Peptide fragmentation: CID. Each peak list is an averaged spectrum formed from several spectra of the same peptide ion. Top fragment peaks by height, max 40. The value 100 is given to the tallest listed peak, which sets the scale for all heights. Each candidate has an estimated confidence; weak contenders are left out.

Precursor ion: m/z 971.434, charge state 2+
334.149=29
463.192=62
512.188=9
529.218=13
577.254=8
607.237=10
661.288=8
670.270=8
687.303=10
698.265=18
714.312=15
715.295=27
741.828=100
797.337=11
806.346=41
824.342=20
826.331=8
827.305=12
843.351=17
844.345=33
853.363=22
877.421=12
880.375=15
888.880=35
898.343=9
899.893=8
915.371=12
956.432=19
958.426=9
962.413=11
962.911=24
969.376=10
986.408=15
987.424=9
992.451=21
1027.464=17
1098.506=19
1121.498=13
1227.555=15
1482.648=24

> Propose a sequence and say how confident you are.
GIDENWEAALEHNPEAF
Confidence in the match: 99%
Other candidates: none

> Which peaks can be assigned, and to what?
{"512.188": "b5-NH3", "529.218": "b5", "577.254": "y5", "687.303": "a6", "698.265": "b6-NH3", "714.312": "y6", "715.295": "b6", "826.331": "b7-H2O", "827.305": "b7-NH3", "843.351": "y7", "853.363": "b15(2+)", "880.375": "b16-NH3(2+)", "888.880": "b16(2+)", "898.343": "b8-NH3", "915.371": "b8", "956.432": "y8", "958.426": "a9", "962.413": "precursor-H2O(2+)", "962.911": "precursor-NH3(2+)", "969.376": "b9-NH3", "986.408": "b9", "987.424": "b9 iso1", "1027.464": "y9", "1098.506": "y10", "1227.555": "y11"}

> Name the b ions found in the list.
b5, b6, b8, b9, b15 and b16.

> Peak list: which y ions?
y5, y6, y7, y8, y9, y10 and y11.

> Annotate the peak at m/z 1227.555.
What appears at m/z 1227.555 is y11, namely the last 11 residues (EAALEHNPEAF), charge 1+.